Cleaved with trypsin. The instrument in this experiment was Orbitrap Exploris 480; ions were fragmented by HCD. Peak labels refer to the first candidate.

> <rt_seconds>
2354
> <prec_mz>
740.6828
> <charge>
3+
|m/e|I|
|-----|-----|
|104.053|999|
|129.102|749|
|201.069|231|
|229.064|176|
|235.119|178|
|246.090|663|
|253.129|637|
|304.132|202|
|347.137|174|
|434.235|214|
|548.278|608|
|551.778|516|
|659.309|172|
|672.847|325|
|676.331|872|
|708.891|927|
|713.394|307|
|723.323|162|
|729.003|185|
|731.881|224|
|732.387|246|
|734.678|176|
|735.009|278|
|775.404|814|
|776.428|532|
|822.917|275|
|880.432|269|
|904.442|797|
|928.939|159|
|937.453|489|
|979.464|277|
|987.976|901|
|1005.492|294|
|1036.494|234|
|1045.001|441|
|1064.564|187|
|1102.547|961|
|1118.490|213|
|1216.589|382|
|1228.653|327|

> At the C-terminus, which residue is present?
Arginine (R)

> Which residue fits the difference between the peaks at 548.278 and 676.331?
Subtraction gives 128.053, which matches the residue mass of glutamine (Q) (128.059).

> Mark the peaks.
y4 434.235
y5 +N 548.278
y6 +Q 676.331
y7 +V 775.404
y8 +E 904.442
y9 +T 1005.492
y10 +P 1102.547
y10^2+ 551.778
y11 +N 1216.589
y12^2+ +K 672.847
y15^2+ +NSV 822.917
y16^2+ +D 880.432
y17^2+ +N 937.453
y18^2+ +T 987.976
y19^2+ +N 1045.001
b2 +MN 246.090
b3 +T 347.137
b10 1118.490
b13^2+ +PTE 723.323
y6-NH3 659.309
y17-NH3^2+ 928.939
y18-NH3^2+ 979.464
b2-NH3 229.064
p-H2O^3+ 734.678
p-NH3^3+ 735.009
imm. M 104.053

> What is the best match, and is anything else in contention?
MNTNDNSVKNPTEVQNSATR
ID confidence: confident

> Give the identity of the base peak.
That peak, m/z 104.053, is imm. M: the immonium ion of methionine.

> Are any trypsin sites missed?
The peptide has 1, after K9.

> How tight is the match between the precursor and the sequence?
The error is +1.3 ppm, given a calculated m/z of 740.6818.